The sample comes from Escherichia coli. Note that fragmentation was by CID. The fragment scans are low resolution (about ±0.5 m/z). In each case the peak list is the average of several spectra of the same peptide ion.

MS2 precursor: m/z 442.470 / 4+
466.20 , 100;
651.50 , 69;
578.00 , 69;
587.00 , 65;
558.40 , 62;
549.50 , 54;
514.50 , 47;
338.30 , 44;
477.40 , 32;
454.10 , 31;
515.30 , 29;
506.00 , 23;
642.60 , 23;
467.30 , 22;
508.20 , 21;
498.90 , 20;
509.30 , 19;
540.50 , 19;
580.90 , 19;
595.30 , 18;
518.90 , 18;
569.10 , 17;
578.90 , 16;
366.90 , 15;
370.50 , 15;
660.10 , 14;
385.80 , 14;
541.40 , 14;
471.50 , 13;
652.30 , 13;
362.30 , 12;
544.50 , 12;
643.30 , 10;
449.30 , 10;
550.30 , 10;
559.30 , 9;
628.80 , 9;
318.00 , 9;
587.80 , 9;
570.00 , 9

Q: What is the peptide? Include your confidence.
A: QNLHVHVEASGEQYR (secure, 99%)

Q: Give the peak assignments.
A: y2 (338.30); y3 (466.20); y3 iso1 (467.30); b13^3 (477.40); b10^2 (558.40); b11^2 (587.00); y4 (595.30); b12^2 (651.50)

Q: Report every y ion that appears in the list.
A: y2, y3 and y4.

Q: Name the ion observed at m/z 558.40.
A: That peak, m/z 558.40, is b10^2: the first 10 residues (QNLHVHVEAS), charge 2+.